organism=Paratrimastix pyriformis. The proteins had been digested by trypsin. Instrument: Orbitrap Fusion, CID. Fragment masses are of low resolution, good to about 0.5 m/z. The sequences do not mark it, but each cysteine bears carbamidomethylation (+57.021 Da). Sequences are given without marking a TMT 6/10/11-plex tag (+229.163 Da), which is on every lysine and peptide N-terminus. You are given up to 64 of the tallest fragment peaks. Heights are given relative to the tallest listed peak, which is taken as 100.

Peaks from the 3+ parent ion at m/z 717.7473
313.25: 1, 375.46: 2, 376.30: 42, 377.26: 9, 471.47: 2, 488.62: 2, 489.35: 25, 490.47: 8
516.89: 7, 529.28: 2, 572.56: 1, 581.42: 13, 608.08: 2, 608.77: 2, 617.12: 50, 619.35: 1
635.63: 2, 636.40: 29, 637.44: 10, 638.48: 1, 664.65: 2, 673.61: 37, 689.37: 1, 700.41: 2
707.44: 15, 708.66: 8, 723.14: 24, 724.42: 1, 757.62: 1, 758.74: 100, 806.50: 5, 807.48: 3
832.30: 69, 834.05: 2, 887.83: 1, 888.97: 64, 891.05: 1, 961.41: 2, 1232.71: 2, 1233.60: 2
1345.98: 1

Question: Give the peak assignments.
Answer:
ion	m/z
b14^2+	758.74
b15^2+	832.30
b16^2+	888.97
b11^2+	617.12
y1	376.30
b12^2+	673.61
y3	636.40
y2	489.35
b13^2+	723.14
y4	707.44
b10^2+	581.42
y3 M+1	637.44
y1 M+1	377.26
y2 M+1	490.47
b9^2+	516.89
y5	806.50
y5 M+1	807.48
b11	1232.71
b11 M+1	1233.60
b3	529.28
b6	700.41

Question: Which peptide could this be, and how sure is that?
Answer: DIAGGGFNAEALVAFLK [0.99]

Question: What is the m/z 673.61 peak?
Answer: mz=673.61; ion=b12^2+; description=the first 12 residues (DIAGGGFNAEAL), charge 2+

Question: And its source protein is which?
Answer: protein disulfide-isomerase (PAPYR_2003, A0ABQ8UVN5), residues 131 to 147.

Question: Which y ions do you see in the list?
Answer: y1, y2, y3, y4 and y5.